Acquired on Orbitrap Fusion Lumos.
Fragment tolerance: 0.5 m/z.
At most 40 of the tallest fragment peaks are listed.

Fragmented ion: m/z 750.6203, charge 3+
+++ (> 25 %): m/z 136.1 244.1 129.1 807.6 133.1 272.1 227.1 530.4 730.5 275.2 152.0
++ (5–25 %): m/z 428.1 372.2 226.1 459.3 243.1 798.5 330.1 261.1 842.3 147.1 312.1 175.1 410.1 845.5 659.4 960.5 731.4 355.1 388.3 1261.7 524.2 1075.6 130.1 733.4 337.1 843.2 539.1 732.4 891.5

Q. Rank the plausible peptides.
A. DQQPS[+79.9663]GS[+79.9663]EGEDDDAEAALKK
Reliability: very high
Other contenders: none found

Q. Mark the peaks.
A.
| m/z | ion |
|---|---|
| 147.1 | y1 |
| 275.2 | y2 |
| 388.3 | y3 |
| 459.3 | y4 |
| 530.4 | y5 |
| 659.4 | y6 |
| 730.5 | y7 |
| 845.5 | y8 |
| 960.5 | y9 |
| 1075.6 | y10 |
| 1261.7 | y12 |
| 807.6 | y15++ |
| 891.5 | y16++ |
| 244.1 | b2 |
| 372.2 | b3 |
| 129.1 | y1-H2O |
| 226.1 | b2-H2O |
| 227.1 | b2-NH3 |
| 355.1 | b3-NH3 |
| 842.3 | b7-H2O |
| 539.1 | y15+++ or b10-H3PO4++ |
| 731.4 | y7 isotope |

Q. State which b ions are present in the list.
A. b2 and b3.

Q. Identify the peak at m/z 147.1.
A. Peak m/z 147.1 -> y1: the last residue (K), charge 1+.

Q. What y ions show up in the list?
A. y1, y2, y3, y4, y5, y6, y7, y8, y9, y10, y12, y15 and y16.